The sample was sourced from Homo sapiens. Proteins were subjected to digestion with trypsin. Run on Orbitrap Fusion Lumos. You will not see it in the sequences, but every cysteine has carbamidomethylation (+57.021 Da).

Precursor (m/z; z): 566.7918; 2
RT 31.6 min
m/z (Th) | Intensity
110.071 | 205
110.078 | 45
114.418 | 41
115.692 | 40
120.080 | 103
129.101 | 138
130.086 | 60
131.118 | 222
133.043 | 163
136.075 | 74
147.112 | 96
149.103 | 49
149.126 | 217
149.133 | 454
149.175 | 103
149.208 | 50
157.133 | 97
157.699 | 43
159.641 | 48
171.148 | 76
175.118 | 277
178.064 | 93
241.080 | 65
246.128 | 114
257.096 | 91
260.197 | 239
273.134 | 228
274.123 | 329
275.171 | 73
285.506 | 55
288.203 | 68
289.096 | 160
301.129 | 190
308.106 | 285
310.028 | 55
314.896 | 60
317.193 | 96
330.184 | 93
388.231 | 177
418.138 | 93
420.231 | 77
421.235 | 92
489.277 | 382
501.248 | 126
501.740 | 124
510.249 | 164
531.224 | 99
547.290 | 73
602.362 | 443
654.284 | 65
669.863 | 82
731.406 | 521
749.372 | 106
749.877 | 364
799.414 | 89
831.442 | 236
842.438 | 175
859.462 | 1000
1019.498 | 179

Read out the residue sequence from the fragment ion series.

The precursor has m/z 566.7918 and charge 2+, which gives a neutral mass of 1131.569 Da.

Start at 19.018 (water plus a proton) and follow the y series from the C-terminus:
y1 175.118: +156.100 = R
y3 317.193: +142.075 = a mass that would fit A + A
y4 388.231: +71.038 = A
y5 489.277: +101.046 = T
y6 602.362: +113.085 = L/I
y7 731.406: +129.044 = E
y8 859.462: +128.056 = Q
y9 1019.498: +160.036 = C(+57.02)
Between the last y ion and the whole peptide (MH+): 113.08 = L/I

b ions, from the N-terminus, starting at a proton (1.007):
b2 274.123: +273.116 = a gap that could be C(+57.02) + L/I, or S + W
b4 531.224: +257.101 = a gap that could be A + W, or C(+57.02) + P, or E + Q

From these steps alone: LCQELTA<142.075>R. I and L are not distinguished.

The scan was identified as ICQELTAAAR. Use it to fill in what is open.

142.075 = AA (calculated 142.074)
Peptide mass: 1131.571 Da (calculated).

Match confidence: confident
Peak annotations: {"175.12": "y1", "317.19": "y3", "388.23": "y4", "489.28": "y5", "602.36": "y6", "731.41": "y7", "859.46": "y8", "1019.50": "y9", "510.25": "y9++", "274.12": "b2", "531.22": "b4", "842.44": "y8-NH3", "421.24": "y8-H2O++", "501.25": "y9-H2O++", "501.74": "y9-NH3++", "246.13": "a2", "289.10": "int. CQ", "418.14": "int. CQE", "133.04": "imm C(cam)"}